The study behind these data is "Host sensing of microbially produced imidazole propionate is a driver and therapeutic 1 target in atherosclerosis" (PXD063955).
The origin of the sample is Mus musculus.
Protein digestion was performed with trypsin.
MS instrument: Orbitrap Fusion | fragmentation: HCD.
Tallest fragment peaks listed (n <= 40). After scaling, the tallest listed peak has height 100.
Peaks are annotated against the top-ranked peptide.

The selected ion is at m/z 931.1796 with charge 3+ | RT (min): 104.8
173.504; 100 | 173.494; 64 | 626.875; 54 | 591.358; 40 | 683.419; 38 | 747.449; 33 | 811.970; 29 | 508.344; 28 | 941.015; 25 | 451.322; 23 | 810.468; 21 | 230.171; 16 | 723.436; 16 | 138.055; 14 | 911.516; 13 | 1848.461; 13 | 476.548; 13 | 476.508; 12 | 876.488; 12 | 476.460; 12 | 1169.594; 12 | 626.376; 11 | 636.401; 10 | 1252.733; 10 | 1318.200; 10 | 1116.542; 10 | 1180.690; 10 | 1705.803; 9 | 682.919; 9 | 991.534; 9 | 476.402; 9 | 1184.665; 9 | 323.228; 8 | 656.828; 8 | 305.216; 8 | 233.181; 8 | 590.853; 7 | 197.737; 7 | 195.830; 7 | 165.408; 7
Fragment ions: cleaved tag (305.216); y1 (451.322); y2 (508.344); b5++ (591.358); b6++ (626.875); y3 (636.401); b7++ (683.419); y4 (723.436); b8++ (747.449); y5 (810.468); b9++ (811.970); b10++ (876.488); y6 (911.516); b11++ (941.015); b12++ (991.534); y8 (1169.594)
Leading candidate: (tmtpro)-K(tmtpro)DTVEAIQEEETSSQGK(tmtpro) (0.99)
Chemical formula: C100[13C]21H202N24[15N]6O43
Theoretical neutral mass: 2790.5069 Da
Intensity explained: 49%
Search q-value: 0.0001
Protein match: Dedicator of cytokinesis protein 11 (Dock11, A2AF47)
Residues: 283-299
Organism: Mus musculus
Precursor neutral mass: 2790.517 Da
Order not fixed by the main ion series: K1-E5